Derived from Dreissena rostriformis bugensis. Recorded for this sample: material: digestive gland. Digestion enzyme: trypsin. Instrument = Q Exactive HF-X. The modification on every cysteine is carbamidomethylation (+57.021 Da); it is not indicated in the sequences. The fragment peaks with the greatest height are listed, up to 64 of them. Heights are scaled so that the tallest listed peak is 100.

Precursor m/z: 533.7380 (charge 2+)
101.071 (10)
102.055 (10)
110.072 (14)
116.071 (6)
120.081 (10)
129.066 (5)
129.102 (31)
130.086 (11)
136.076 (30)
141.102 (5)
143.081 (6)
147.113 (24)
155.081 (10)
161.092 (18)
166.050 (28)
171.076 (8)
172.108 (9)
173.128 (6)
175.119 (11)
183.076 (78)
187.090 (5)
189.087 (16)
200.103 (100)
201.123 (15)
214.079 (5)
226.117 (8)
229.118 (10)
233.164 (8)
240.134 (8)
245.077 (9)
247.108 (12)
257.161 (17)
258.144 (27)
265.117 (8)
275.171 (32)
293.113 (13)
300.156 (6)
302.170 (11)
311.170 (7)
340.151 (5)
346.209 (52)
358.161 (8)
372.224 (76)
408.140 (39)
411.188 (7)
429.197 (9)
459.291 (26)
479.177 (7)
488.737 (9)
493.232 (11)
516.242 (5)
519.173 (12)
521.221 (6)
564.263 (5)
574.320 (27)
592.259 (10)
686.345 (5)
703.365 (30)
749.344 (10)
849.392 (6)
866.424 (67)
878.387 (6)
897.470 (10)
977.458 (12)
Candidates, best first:
1. TSEDFDPGAK 0.99
PTMs: none
Calculated monoisotopic mass: 1065.4615 Da
Explained intensity: 30%
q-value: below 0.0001
Source protein: Angiotensin-converting enzyme (DPMN_080196, A0A9D3YV62)
Residues: 491-500
Measured neutral mass: 1065.461 Da
Order not fixed by the main ion series: T1-S2, D4-D6, G8-A9
Interpreted peaks: 102.055: immonium E, 120.081: immonium F, 129.102: y_1-18, 130.086: y_1-17, 147.113: y_1, 161.092: a_2, 171.076: b_2-18, 189.087: b_2, 201.123: y_2-17, 226.117: internal-PGA, 257.161: y_3-18, 258.144: y_3-17, 275.171: y_3, 372.224: y_4, 479.177: internal-SEDF, 749.344: y_7, 878.387: y_8
Probable second peptide in the scan: AQYEDIAQK, 2+, precursor 533.26. Ions: 200.103: b_2, 346.209: y_3, 459.291: y_4, 574.320: y_5, 703.365: y_6, 866.424: y_7